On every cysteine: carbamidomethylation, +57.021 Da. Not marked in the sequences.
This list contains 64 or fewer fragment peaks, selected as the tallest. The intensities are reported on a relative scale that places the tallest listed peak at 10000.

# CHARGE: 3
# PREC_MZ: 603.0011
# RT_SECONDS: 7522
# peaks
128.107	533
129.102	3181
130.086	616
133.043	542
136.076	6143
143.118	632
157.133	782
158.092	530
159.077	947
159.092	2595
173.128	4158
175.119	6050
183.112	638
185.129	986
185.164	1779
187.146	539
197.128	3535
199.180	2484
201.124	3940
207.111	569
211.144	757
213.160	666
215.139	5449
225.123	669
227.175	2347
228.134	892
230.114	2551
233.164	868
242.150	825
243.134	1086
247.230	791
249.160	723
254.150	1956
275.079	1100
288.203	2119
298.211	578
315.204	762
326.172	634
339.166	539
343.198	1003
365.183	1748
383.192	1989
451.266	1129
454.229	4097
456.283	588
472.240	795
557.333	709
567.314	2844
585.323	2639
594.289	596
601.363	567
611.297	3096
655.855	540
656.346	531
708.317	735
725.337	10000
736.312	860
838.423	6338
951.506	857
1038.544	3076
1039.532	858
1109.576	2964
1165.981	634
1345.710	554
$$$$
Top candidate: ELTGALIASLINCYIR - very strong
Calculated monoisotopic mass: 1805.9710 Da
Precursor mass error: +5.8 ppm
Share of listed intensity explained: 75%
Backbone bonds with an ion: 12 of 15
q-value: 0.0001
From protein: Nuclear pore complex protein Nup155 (NUP155, O75694)
Protein positions: 832-847
Order taken from the database: E1-L2, T3-A5
Peak labels: y1 175.119; y2 288.203; y3 451.266; y4 611.297; y5 725.337; y6 838.423; y7 951.506; y8 1038.544; y9 1109.576; b2 243.134; b5 472.240; b6 585.323; y1-NH3 158.092; y5-NH3 708.317; b2-H2O 225.123; b3-H2O 326.172; b4-H2O 383.192; b5-H2O 454.229; b6-H2O 567.314; a2 215.139; int AL-CO 157.133; int TG 159.077; int SL-CO 173.128; int SL-H2O 183.112; int AL 185.129; int LI-CO 199.180; int SL 201.124; int LI 227.175; int IN 228.134; int TGA 230.114; int GAL 242.150; int NC 275.079; int ALI 298.211; int LTGA 343.198; imm(C(cam)) 133.043; imm(Y) 136.076

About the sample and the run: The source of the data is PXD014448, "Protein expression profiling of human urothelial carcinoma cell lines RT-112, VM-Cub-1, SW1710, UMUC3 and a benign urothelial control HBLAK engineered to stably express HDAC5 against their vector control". The sample comes from Homo sapiens. Sample details: strain: UM-UC-3; material: cultured cells; genotype: HDAC5 overexpression (lentiviral); health: urothelial carcinoma; medium: DMEM GlutaMAX with 10% fetal calf serum. The protein sample was treated with trypsin for digestion. Mass spectrometer: Q Exactive. Fragmentation method: HCD.